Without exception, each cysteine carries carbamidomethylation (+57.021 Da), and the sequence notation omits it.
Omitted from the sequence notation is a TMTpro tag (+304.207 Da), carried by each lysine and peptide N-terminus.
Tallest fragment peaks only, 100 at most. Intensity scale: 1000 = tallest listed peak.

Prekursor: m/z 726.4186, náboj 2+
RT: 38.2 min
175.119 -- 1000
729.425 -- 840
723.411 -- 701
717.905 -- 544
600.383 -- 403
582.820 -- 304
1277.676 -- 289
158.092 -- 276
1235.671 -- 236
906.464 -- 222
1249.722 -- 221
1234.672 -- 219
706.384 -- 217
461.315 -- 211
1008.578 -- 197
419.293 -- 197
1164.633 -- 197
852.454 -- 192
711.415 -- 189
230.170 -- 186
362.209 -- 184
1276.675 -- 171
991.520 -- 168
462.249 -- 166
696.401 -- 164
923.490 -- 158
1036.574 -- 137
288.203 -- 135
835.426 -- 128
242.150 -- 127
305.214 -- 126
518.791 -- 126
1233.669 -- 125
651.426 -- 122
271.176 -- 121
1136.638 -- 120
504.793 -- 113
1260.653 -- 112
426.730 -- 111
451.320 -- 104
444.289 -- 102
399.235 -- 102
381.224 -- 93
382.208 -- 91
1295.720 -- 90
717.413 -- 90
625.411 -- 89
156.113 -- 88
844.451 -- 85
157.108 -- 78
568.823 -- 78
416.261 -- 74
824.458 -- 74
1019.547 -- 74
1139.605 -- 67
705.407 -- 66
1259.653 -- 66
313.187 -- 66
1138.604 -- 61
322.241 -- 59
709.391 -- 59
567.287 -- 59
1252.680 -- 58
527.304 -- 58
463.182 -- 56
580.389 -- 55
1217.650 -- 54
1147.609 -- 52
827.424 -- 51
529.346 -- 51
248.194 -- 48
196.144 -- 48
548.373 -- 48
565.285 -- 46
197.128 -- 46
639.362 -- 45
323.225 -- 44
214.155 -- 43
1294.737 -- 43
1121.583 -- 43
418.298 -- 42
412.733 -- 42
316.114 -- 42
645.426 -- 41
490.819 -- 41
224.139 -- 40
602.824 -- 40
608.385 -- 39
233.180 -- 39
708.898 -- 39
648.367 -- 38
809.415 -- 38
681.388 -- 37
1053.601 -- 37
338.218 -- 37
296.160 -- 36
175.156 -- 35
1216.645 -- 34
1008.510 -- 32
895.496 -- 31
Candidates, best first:
1) RFDEAIQLR (confidence 0.99)
Calculated monoisotopic mass: 1450.8217 Da; Precursor mass error: +0.7 ppm; Explained intensity: 64%; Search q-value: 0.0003; Protein: ATP-dependent 6-phosphofructokinase, liver type (Pfkl, P30835); Location: 366-374; Residues the ladder does not order: none
Assignments:
175.119 y1
288.203 y2
416.261 y3
529.346 y4
600.383 y5
729.425 y6
844.451 y7
991.520 y8
461.315 b1
608.385 b2
723.411 b3
852.454 b4
426.730 b4 2+
923.490 b5
462.249 b5 2+
1036.574 b6
518.791 b6 2+
1164.633 b7
582.820 b7 2+
639.362 b8 2+
157.108 y1-H2O
158.092 y1-NH3
271.176 y2-NH3
399.235 y3-NH3
711.415 y6-H2O
827.424 y7-NH3
706.384 b3-NH3
835.426 b4-NH3
906.464 b5-NH3
1019.547 b6-NH3
1147.609 b7-NH3
580.389 a2
824.458 a4
895.496 a5
1008.578 a6
1136.638 a7
717.413 precursor-H2O 2+
717.905 precursor-NH3 2+
214.155 IQ-CO internal
242.150 IQ internal
313.187 AIQ internal
316.114 DEA internal
463.182 FDEA internal
305.214 intact tag

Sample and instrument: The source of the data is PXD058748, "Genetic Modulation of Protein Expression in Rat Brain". In terms of species, the sample is from Rattus norvegicus. The sample: material: whole brain. Proteins were digested with trypsin. Spectra were recorded on Orbitrap Fusion using HCD fragmentation.